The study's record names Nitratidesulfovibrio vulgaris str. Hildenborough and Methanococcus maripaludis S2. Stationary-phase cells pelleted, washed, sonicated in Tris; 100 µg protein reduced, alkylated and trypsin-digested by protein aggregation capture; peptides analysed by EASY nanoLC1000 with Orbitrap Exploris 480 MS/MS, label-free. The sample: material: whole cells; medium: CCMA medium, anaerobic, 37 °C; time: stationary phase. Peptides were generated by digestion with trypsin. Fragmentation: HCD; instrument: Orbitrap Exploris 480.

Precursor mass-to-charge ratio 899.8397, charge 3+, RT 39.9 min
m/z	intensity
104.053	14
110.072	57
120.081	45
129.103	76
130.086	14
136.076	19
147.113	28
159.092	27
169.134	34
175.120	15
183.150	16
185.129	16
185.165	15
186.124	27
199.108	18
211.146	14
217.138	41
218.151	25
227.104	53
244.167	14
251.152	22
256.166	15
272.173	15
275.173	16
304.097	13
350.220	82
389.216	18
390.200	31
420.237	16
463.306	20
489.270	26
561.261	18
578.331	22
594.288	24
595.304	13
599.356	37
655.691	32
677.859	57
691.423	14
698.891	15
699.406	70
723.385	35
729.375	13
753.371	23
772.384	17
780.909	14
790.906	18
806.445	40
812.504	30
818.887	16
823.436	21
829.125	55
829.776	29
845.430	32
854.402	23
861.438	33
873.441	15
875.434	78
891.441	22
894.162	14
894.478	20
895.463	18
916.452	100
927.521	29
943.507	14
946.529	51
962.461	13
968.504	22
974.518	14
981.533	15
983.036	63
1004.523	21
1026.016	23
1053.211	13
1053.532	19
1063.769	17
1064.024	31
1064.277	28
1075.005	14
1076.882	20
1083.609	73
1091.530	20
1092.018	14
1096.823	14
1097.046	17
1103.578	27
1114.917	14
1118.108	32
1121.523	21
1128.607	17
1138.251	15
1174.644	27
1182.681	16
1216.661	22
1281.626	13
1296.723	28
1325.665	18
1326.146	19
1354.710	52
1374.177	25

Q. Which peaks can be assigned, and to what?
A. 350.220 b3; 129.103 y1-H2O; 1083.609 y11; 699.406 y7; 110.072 immonium H; 946.529 y19(2+); 806.445 b7; 1118.108 y22(2+); 390.200 y4; 927.521 y9; 1296.723 y13; 147.113 y1; 1174.644 y23(2+); 1103.578 b10; 489.270 y5; 218.151 y2; 1216.661 b11; 578.331 b5; 463.306 b4; 1182.681 y12; 256.166 int(VGV); 185.165 a2; 894.162 parent-NH3(3+); 943.507 b18(2+); 130.086 y1-NH3; 691.423 b6

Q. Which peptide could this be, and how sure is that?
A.
1. VIHIDIDPAEIGKNVGVDIPIVGDAK | 99%
Apparently also in the isolation window: IMGHRQPGEDYKTVHPPLEEMDFVEDYARDLVEPLNGAK (5+), giving 275.173 y3; 389.216 y4; 599.356 y6; 1121.523 b10